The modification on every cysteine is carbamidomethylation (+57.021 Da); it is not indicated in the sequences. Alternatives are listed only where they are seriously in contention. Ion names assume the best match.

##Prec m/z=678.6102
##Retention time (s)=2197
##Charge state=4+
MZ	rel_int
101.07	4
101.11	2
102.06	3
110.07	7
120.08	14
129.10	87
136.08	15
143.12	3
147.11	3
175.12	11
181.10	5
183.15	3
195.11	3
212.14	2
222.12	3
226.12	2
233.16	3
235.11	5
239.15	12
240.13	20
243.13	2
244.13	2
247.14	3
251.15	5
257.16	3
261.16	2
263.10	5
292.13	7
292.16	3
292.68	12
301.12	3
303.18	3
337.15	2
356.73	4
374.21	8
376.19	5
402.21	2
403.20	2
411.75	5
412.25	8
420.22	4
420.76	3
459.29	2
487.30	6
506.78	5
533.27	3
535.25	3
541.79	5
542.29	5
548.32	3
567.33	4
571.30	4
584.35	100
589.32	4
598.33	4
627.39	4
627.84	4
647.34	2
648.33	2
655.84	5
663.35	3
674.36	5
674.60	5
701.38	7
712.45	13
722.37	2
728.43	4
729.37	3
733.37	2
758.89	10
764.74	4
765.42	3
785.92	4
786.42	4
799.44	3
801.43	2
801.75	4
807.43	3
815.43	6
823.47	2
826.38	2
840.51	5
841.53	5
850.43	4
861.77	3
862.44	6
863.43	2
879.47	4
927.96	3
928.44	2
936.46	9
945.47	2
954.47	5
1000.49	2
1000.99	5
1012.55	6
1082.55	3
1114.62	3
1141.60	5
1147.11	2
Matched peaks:
- y1 +R, 175.12
- y2 +Q, 303.18
- y3 +A, 374.21
- y4 +L, 487.30
- y5 +P, 584.35
- y5²⁺, 292.68
- y6 +K, 712.45
- y6²⁺, 356.73
- y7 +Q, 840.51
- y7²⁺, 420.76
- y9 +GD, 1012.55
- y9²⁺, 506.78
- y10 +E, 1141.60
- y10²⁺, 571.30
- y11²⁺ +L, 627.84
- y12²⁺ +F, 701.38
- y13²⁺ +D, 758.89
- y14²⁺ +L, 815.43
- y20³⁺, 764.74
- y21³⁺ +Q, 807.43
- y22³⁺ +Y, 861.77
- b2 +KY, 292.16
- b3 +Q, 420.22
- b4 +K, 548.32
- b8, 954.47
- b9²⁺ +K, 541.79
- b10²⁺ +L, 598.33
- b11²⁺ +D, 655.84
- b12²⁺ +F, 729.37
- b13²⁺ +L, 785.92
- b14²⁺ +E, 850.43
- b16²⁺ +GD, 936.46
- b17²⁺ +Q, 1000.49
- y5-NH3, 567.33
- y7-NH3, 823.47
- y7-NH3²⁺, 412.25
- b3-H2O, 402.21
- b3-NH3, 403.20
- b9-NH3²⁺, 533.27
- b10-H2O²⁺, 589.32
- b11-NH3²⁺, 647.34
- b16-NH3²⁺, 927.96
- a1, 101.11
- precursor-NH3⁴⁺, 674.36
- int FL-CO, 233.16
- int FS, 235.11
- int LE, 243.13
- int DK, 244.13
- int QK, 257.16
- int FL, 261.16
- int DF, 263.10
- int YQ, 292.13
- int GDQ, 301.12
- int LDF, 376.19
- imm. Q, 101.07
- imm. E, 102.06
- imm. F, 120.08
- imm. Y, 136.08
- b9²⁺ isotope, 542.29
- precursor-NH3⁴⁺ isotope, 674.60
- b13²⁺ isotope, 786.42
Suggested sequence: KYQKGFSDKLDFLEGDQKPLAQR [99%]
Chemical formula: C122H191N33O37
Calculated mass: 2710.4079 Da
Cleavages seen: 18 of 22
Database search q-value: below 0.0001

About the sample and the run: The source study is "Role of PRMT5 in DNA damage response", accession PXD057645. This one is from Homo sapiens. The proteins underwent trypsin digestion. Measured on Orbitrap Exploris 240 (HCD).